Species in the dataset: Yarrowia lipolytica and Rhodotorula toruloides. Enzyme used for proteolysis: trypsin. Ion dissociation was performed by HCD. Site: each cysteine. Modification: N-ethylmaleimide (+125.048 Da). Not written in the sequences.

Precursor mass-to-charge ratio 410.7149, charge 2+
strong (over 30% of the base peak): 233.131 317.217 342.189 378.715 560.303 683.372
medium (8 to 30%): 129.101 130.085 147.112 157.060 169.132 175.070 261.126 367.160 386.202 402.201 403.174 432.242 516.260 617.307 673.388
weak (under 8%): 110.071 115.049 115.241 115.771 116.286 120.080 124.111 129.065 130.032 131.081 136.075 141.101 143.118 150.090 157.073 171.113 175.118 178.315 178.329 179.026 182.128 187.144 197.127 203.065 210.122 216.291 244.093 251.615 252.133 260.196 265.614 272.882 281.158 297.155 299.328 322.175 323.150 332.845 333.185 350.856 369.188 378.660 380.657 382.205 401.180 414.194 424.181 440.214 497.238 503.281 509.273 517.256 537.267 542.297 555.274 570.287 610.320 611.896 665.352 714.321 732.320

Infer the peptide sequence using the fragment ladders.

At charge 2+, a precursor m/z of 410.7149 gives a neutral mass of 819.415 Da.

For the y series, read from the C-terminus and start from water plus a proton (19.018):
y1 147.112: +128.094 = K
y2 260.196: +113.084 = L/I
y3 317.217: +57.021 = G
y4 432.242: +115.025 = D
y5 503.281: +71.039 = A
y6 560.303: +57.022 = G
y7 673.388: +113.085 = L/I
Difference between MH+ and the last y ion: 147.03 = M(+15.99)

The matched sequence, M(+15.99)LGADGLK, has a theoretical mass of 819.416 Da. The mass differences alone cannot distinguish L from I.

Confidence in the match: almost certain
Marked peaks: 129.101 is y1-H2O+; 130.085 is y1-NH3+; 147.112 is y1+; 197.127 is b2-CH4SO+; 233.131 is a2+; 244.093 is internal-GAD; 260.196 is y2+; 261.126 is b2+; 317.217 is y3+; 378.715 is precursor-CH4SO++; 402.201 is precursor-NH3++; 432.242 is y4+; 440.214 is b5-CH4SO+; 503.281 is y5+; 542.297 is y6-H2O+; 560.303 is y6+; 610.320 is b7-CH4SO+; 673.388 is y7+